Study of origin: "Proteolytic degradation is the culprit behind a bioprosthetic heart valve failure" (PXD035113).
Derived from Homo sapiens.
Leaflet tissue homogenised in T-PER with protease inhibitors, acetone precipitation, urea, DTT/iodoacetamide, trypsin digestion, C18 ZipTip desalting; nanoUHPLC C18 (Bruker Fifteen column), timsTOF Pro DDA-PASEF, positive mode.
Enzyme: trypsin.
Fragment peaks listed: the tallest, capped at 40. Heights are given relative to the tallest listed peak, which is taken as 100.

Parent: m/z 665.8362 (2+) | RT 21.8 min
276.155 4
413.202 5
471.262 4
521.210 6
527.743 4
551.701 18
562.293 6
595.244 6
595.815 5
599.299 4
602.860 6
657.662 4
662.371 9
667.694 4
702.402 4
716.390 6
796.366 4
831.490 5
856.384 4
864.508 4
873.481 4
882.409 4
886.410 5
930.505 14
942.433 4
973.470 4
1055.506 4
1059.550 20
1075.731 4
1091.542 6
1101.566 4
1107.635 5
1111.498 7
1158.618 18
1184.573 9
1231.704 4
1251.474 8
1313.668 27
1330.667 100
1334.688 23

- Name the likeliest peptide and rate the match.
  GDVEGHLSFLEK
Est. probability: 0.99

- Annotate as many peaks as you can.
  {"276.155": "y2", "595.244": "b6", "873.481": "y7", "930.505": "y8", "942.433": "b9", "1055.506": "b10", "1059.550": "y9", "1158.618": "y10", "1184.573": "b11", "1330.667": "p"}